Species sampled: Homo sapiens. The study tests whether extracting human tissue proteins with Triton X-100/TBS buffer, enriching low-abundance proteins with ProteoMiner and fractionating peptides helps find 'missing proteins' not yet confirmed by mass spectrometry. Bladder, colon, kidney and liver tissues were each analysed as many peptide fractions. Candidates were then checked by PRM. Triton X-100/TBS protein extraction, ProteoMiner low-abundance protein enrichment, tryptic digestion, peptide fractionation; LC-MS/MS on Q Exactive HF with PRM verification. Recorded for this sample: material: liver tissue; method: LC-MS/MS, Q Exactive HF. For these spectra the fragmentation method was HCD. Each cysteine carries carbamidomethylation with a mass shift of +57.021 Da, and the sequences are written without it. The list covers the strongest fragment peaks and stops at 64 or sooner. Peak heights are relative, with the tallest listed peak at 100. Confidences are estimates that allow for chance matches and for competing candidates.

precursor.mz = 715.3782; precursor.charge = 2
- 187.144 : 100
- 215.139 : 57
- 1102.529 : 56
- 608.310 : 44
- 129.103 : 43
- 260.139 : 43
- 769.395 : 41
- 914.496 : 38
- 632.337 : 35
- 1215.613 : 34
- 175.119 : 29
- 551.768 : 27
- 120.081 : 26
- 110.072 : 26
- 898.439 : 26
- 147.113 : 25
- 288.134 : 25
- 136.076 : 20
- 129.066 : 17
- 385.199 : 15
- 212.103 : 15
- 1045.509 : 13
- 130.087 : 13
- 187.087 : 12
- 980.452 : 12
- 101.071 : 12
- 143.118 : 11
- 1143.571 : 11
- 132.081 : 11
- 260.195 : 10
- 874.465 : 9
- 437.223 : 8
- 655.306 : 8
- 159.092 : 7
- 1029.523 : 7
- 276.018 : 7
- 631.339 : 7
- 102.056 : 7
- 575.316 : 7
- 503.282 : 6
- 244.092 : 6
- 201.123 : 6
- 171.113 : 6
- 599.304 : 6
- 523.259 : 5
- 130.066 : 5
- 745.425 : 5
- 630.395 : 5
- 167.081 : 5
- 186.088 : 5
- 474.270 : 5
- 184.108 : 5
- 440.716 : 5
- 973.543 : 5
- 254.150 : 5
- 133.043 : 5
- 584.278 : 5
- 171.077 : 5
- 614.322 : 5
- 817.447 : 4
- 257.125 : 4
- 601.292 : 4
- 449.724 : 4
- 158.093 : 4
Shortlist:
  TIIGFEHGTAVER, probability 99%
PTMs: none; Molecular formula: C63H100N18O20; Precursor error: +4.0 ppm; Matched intensity: 57%; Cleavages seen: 9 of 12; Precursor neutral mass: 1428.742 Da
Labelled peaks: 102.056 = imm E, 110.072 = imm H, 120.081 = imm F, 143.118 = int(IG-CO), 158.093 = y1-NH3, 171.113 = int(IG), 175.119 = y1, 187.144 = a2, 215.139 = b2, 385.199 = y7(2+), 440.716 = y8-H2O(2+), 449.724 = y8(2+), 474.270 = y4, 523.259 = y9(2+), 551.768 = y10(2+), 575.316 = y5, 599.304 = y11-H2O(2+), 608.310 = y11(2+), 614.322 = y6-H2O, 632.337 = y6, 769.395 = y7, 898.439 = y8, 1045.509 = y9, 1102.529 = y10, 1215.613 = y11